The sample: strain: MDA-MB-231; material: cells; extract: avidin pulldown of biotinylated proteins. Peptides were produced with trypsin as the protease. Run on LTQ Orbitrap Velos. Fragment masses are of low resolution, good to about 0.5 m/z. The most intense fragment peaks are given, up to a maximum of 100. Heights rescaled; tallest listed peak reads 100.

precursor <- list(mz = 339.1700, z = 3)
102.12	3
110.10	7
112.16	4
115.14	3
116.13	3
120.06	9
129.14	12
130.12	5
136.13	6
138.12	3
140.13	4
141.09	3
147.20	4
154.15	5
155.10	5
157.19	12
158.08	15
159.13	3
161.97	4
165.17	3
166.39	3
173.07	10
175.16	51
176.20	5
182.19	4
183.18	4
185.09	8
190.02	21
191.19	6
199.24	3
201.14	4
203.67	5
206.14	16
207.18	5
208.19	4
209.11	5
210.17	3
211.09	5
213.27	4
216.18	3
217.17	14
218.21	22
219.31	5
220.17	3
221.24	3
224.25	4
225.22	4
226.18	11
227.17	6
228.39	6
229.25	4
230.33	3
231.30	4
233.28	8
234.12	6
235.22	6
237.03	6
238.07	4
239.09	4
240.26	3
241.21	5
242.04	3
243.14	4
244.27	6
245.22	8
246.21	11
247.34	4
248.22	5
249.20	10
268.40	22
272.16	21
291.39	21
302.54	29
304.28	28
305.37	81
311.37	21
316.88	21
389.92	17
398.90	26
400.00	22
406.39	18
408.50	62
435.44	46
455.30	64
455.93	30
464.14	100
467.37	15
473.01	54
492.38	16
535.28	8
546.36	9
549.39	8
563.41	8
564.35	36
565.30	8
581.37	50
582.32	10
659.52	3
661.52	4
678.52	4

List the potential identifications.
AEHENLFR
Conf.: almost certain
Lower-ranked matches: none

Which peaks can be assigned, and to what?
408.50 y6++, 473.01 y7++, 175.16 y1, 581.37 b5, 435.44 y3, 304.28 y2-H2O, 218.21 y3++, 291.39 b5++, 467.37 b4, 157.19 y1-H2O, 582.32 b5 isotope, 120.06 immonium F, 549.39 y4, 110.10 immonium H, 201.14 b2, 678.52 y5

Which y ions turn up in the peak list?
y1, y3, y4, y5, y6 and y7.

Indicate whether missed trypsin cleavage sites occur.
None were missed.

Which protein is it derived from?
Partitioning defective 3 homolog (PARD3, Q8TEW0), residues 312 to 319.

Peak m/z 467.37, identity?
The peak at m/z 467.37 is b4: the first 4 residues (AEHE), charge 1+.